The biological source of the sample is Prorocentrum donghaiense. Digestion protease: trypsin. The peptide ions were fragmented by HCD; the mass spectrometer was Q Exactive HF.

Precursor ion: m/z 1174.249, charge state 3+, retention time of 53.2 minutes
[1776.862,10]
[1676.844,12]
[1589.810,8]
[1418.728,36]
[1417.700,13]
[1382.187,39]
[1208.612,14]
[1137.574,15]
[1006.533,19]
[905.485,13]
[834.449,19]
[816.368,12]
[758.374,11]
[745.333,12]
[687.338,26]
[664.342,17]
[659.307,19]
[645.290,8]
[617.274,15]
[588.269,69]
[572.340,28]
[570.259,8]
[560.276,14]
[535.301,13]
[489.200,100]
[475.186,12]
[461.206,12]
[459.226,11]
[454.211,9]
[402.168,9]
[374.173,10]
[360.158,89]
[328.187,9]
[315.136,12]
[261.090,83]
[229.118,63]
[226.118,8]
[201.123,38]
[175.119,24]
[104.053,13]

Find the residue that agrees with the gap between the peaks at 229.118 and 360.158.
The spacing of 131.040 matches methionine (M), whose residue mass is 131.040.

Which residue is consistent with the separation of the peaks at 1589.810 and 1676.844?
The two peaks differ by 87.034; this matches serine (S), residue mass 87.032.

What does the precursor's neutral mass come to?
3519.725 Da. Working: subtract the proton mass 1.00728 from the m/z, then multiply by 3.

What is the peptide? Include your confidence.
DIMEVVAPAGPMYQAGTLSGNPLAMTAGIETMKR
Estimated probability: 0.99
Runners-up: none

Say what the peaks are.
104.053 immonium M; 175.119 y1; 201.123 a2; 226.118 internal-PAG; 229.118 b2; 261.090 internal-ME; 328.187 internal-EVV; 360.158 b3; 374.173 internal-IME; 454.211 internal-PAGPM; 459.226 internal-MEVV; 461.206 a4; 489.200 b4; 535.301 y4; 560.276 a5; 570.259 b5-H2O; 588.269 b5; 617.274 internal-PAGPMY; 664.342 y5; 687.338 b6; 758.374 b7; 834.449 y7; 905.485 y8; 1006.533 y9; 1137.574 y10; 1208.612 y11; 1382.187 y27++; 1417.700 y28++; 1589.810 y15; 1676.844 y16

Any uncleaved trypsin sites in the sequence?
Missed cleavage count: 1; located after K33.

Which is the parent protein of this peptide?
glutamate-1-semialdehyde 2,1-aminomutase (PCOR1329_LOCUS13405, A0ABN9QQ86, Prorocentrum cordatum), residues 373 to 406.

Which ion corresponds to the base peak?
m/z: 489.200 | Ion: b4 | Description: the first 4 residues (DIME), charge 1+

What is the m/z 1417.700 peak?
m/z 1417.700 is identified as y28++, representing the last 28 residues (APAGPMYQAGTLSGNPLAMTAGIETMKR), charge 2+.